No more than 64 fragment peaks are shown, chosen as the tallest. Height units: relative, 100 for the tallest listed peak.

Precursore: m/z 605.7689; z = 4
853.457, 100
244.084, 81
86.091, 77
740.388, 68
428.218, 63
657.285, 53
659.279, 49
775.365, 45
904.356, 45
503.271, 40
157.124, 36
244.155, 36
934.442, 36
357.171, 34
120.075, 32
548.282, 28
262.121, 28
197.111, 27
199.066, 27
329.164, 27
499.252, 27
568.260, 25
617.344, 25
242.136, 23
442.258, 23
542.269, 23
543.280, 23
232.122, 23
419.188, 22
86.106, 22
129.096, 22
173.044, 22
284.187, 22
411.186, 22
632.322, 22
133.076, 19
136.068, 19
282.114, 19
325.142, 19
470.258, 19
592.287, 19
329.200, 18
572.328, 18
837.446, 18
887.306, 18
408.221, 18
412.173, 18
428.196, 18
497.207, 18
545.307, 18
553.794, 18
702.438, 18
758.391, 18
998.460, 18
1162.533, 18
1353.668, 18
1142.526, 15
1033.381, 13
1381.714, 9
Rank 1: RLNDC[+57.0215]PIEYLLESC[+57.0215]DFYGR (90%)
PTMs: carbamidomethylation on C5 and carbamidomethylation on C14
Molecular formula: C105H158N28O34S2
Matched intensity: 14%
Bond coverage: 7 of 18
Precursor neutral mass: 2419.046 Da
Stretches of unproven order: R1-D4, P6-E8, Y9-L11, S13-C14, F16-R19
Peaks accounted for: 499.252 is b4, 542.269 is y4, 657.285 is y5, 659.279 is b5, 887.306 is y7-NH3, 904.356 is y7, 998.460 is b8, 1033.381 is y8

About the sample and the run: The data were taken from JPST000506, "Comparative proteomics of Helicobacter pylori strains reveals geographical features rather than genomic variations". Conditions of this sample: organism: Helicobacter pylori. The proteins had been digested by trypsin.